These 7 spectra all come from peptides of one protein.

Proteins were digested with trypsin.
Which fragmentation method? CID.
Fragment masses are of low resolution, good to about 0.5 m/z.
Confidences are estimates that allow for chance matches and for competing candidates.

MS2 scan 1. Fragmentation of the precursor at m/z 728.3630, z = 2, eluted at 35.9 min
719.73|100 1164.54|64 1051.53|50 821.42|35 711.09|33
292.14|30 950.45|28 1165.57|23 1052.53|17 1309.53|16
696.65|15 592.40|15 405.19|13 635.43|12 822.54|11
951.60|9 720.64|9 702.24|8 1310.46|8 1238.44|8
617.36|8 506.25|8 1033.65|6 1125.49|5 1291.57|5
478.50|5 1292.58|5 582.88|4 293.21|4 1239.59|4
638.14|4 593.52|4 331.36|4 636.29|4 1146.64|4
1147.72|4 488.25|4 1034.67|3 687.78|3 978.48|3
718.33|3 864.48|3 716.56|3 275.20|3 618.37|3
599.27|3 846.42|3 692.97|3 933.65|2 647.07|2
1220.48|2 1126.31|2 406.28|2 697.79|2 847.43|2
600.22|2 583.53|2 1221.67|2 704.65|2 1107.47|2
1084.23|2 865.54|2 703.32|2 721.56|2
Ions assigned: b2-NH3 at 275.20 | b2 at 292.14 | y3 at 331.36 | b3 at 405.19 | b3 M+1 at 406.28 | b4-H2O at 488.25 | b4 at 506.25 | y10^2 at 582.88 | y5 at 592.40 | y5 M+1 at 593.52 | b5-H2O at 617.36 | b5 at 635.43 | b5 M+1 at 636.29 | b6-H2O at 718.33 | parent-H2O^2 at 719.73 | y7 at 821.42 | y7 M+1 at 822.54 | b7-H2O at 846.42 | b7 at 864.48 | b7 M+1 at 865.54 | y8 at 950.45 | y8 M+1 at 951.60 | b8 at 978.48 | y9 at 1051.53 | y9 M+1 at 1052.53 | b9-H2O at 1107.47 | b9 at 1125.49 | b9 M+1 at 1126.31 | y10-H2O at 1146.64 | y10 at 1164.54 | y10 M+1 at 1165.57 | b10-H2O at 1220.48 | b10 at 1238.44 | b10 M+1 at 1239.59 | b11-H2O at 1291.57 | b11 at 1309.53 | b11 M+1 at 1310.46
Peptide call: YQLTETQNM[Oxidation]IAK [confident, 99%]

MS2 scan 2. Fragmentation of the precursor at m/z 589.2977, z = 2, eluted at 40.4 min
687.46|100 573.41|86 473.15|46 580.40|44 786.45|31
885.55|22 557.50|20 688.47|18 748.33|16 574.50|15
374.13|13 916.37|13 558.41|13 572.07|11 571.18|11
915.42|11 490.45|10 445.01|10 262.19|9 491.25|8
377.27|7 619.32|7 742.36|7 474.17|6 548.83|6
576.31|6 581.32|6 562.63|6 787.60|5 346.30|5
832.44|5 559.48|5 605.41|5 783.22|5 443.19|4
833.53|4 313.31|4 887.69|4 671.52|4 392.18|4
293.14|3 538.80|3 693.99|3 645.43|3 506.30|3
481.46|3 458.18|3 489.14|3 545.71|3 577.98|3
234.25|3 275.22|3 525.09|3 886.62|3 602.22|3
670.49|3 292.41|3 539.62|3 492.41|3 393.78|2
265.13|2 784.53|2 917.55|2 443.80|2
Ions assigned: y2 at 262.19 | a2 at 265.13 | b2-H2O at 275.22 | b2 at 293.14 | b3-H2O at 374.13 | y3 at 377.27 | b3 at 392.18 | b4-H2O at 473.15 | b4-H2O M+1 at 474.17 | y5 at 573.41 | y5 M+1 at 574.50 | parent-H2O^2 at 580.40 | b5 at 605.41 | y6 at 687.46 | y6 M+1 at 688.47 | b7-NH3 at 784.53 | y7 at 786.45 | y7 M+1 at 787.60 | y8 at 885.55 | y8 M+1 at 886.62 | b8 at 916.37 | b8 M+1 at 917.55
Peptide call: EYVVNPVDSR [confident, 99%]

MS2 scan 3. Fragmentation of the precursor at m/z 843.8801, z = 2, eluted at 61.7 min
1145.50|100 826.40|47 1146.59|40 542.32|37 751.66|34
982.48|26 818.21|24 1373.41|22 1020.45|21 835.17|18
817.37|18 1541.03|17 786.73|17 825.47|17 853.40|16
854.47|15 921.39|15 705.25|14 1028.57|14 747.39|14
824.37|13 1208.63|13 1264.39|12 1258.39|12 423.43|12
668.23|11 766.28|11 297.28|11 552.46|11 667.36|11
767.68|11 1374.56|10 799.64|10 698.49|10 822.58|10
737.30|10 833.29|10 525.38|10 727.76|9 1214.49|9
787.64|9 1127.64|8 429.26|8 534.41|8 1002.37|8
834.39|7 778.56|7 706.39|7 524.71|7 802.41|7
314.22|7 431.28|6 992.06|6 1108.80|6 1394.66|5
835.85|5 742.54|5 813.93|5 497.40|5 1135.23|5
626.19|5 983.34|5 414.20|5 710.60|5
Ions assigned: b3-NH3 at 297.28 | b3 at 314.22 | y3 at 423.43 | b4 at 429.26 | b5-NH3 at 525.38 | y4-H2O at 534.41 | b5 at 542.32 | y4 at 552.46 | y5 at 667.36 | b6 at 705.25 | b6 M+1 at 706.39 | y12-H2O^2 at 742.54 | y12^2 at 751.66 | y6 at 766.28 | b7-NH3 at 817.37 | parent-H2O^2 at 835.17 | y7 at 853.40 | b8 at 921.39 | y8 at 982.48 | y8 M+1 at 983.34 | b9-H2O at 1002.37 | b9 at 1020.45 | y9 at 1145.50 | y9 M+1 at 1146.59 | y10 at 1258.39 | b11 at 1264.39 | y11 at 1373.41 | y11 M+1 at 1374.56 | b12-NH3 at 1394.66
Peptide call: NAQDIYESVDEFEK [confident, 99%]

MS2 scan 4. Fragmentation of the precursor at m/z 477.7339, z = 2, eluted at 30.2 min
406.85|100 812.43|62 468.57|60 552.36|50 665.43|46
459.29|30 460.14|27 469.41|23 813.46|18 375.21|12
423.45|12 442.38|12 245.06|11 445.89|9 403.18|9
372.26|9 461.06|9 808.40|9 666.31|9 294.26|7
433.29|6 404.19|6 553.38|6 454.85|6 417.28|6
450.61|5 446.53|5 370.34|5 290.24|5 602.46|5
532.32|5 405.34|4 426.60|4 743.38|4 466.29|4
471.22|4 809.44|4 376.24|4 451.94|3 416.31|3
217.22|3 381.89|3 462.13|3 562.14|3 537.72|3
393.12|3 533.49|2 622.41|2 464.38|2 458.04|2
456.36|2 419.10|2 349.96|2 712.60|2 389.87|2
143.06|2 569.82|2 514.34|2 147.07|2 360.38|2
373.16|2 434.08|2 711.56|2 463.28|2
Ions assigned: b3 at 290.24 | y2 at 294.26 | b4 at 403.18 | y6^2 at 406.85 | y3 at 423.45 | y7^2 at 442.38 | parent-H2O^2 at 468.57 | b5-H2O at 514.34 | b5 at 532.32 | y4 at 552.36 | y4 M+1 at 553.38 | y5 at 665.43 | y5 M+1 at 666.31 | b7 at 808.40 | b7 M+1 at 809.44 | y6 at 812.43 | y6 M+1 at 813.46
Peptide call: AAFIEEM[Oxidation]K [confident, 99%]

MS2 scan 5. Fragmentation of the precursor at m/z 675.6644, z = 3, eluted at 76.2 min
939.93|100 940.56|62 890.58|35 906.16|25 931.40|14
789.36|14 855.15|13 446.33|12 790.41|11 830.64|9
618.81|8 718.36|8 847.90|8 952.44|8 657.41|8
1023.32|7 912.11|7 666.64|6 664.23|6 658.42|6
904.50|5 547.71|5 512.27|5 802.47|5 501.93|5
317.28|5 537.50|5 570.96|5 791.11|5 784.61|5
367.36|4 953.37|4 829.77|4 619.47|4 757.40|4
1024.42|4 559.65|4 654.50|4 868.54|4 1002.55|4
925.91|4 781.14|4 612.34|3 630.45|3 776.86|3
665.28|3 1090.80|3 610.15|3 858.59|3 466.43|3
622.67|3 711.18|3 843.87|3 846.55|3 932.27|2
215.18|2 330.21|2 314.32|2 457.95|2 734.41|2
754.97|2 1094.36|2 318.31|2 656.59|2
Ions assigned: b2 at 215.18 | y3 at 317.28 | b3 at 330.21 | y4 at 446.33 | y9^2 at 501.93 | b9^2 at 512.27 | b11^2 at 612.34 | y11^2 at 618.81 | y12^2 at 654.50 | b6 at 718.36 | b7 at 789.36 | y7 at 802.47 | b15^2 at 855.15 | b16^2 at 890.58 | y16^2 at 906.16 | y8 at 931.40 | y8 M+1 at 932.27 | b17^2 at 939.93 | b8 at 952.44 | b8 M+1 at 953.37 | y9 at 1002.55
Peptide call: DVDQFLAYAAEENLEAVK [confident, 99%]

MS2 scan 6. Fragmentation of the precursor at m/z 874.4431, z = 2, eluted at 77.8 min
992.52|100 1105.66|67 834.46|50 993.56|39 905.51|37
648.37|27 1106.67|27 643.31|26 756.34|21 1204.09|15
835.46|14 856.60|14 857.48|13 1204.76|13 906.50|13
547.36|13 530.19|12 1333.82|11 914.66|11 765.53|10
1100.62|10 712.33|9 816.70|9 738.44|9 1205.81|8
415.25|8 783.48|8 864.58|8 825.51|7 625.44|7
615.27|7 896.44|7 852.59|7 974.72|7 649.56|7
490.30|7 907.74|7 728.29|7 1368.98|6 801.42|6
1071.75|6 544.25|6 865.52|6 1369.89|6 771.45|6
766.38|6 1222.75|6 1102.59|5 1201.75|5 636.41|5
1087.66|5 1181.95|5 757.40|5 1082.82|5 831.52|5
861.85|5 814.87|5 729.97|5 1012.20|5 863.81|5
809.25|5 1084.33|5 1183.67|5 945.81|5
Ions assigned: b4 at 415.25 | y4 at 490.30 | b5 at 544.25 | y5 at 547.36 | a6 at 615.27 | b6-H2O at 625.44 | b6 at 643.31 | y6 at 648.37 | y6 M+1 at 649.56 | b7-H2O at 738.44 | b7 at 756.34 | b7 M+1 at 757.40 | b8-H2O at 825.51 | y7 at 834.46 | y7 M+1 at 835.46 | b9-H2O at 896.44 | y8 at 905.51 | y8 M+1 at 906.50 | y9 at 992.52 | y9 M+1 at 993.56 | y10-H2O at 1087.66 | b10 at 1100.62 | y10 at 1105.66 | y10 M+1 at 1106.67 | b11-H2O at 1183.67 | b11 at 1201.75 | y11 at 1204.76 | y11 M+1 at 1205.81 | y12 at 1333.82
Peptide call: IDGEEVLSAWTGTLEK [confident, 99%]

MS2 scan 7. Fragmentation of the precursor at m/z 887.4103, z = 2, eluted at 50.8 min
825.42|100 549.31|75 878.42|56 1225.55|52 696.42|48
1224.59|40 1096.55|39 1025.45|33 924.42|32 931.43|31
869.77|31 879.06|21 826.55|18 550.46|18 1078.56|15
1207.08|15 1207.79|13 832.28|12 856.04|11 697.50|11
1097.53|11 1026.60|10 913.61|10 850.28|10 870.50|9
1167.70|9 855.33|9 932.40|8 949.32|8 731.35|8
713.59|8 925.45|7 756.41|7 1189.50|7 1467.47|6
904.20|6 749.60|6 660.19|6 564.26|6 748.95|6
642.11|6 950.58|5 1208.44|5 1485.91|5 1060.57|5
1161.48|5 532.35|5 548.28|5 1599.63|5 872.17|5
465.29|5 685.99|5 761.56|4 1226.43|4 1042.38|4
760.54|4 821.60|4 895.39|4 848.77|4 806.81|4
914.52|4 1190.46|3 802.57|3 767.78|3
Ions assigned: y5 at 549.31 | y5 M+1 at 550.46 | y6 at 696.42 | y6 M+1 at 697.50 | b8-H2O at 731.35 | y15^2 at 756.41 | y7 at 825.42 | y7 M+1 at 826.55 | b9-H2O at 832.28 | b9 at 850.28 | parent-H2O^2 at 878.42 | y8 at 924.42 | y8 M+1 at 925.45 | b10-H2O at 931.43 | b10-H2O M+1 at 932.40 | y9 at 1025.45 | y9 M+1 at 1026.60 | b11-H2O at 1060.57 | b11 at 1078.56 | y10 at 1096.55 | y10 M+1 at 1097.53 | y11 at 1167.70 | y12 at 1224.59 | b12 at 1225.55 | b12 M+1 at 1226.43 | b16 at 1599.63
Peptide call: FDSSIGAATVEM[Oxidation]PYGGR [confident, 99%]

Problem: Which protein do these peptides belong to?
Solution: Phosphoribosylformylglycinamidine synthase (SAMN02745229_03150, A0A1M6BFQ8, Butyrivibrio fibrisolvens).

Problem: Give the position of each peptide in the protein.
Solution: EYVVNPVDSR (135-144), DVDQFLAYAAEENLEAVK (568-585), AAFIEEMK (654-661), FDSSIGAATVEMPYGGR (675-691), YQLTETQNMIAK (692-703), IDGEEVLSAWTGTLEK (955-970), NAQDIYESVDEFEK (1039-1052).

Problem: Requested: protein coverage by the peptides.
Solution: Coverage by residue: 95 of 1266 (8%).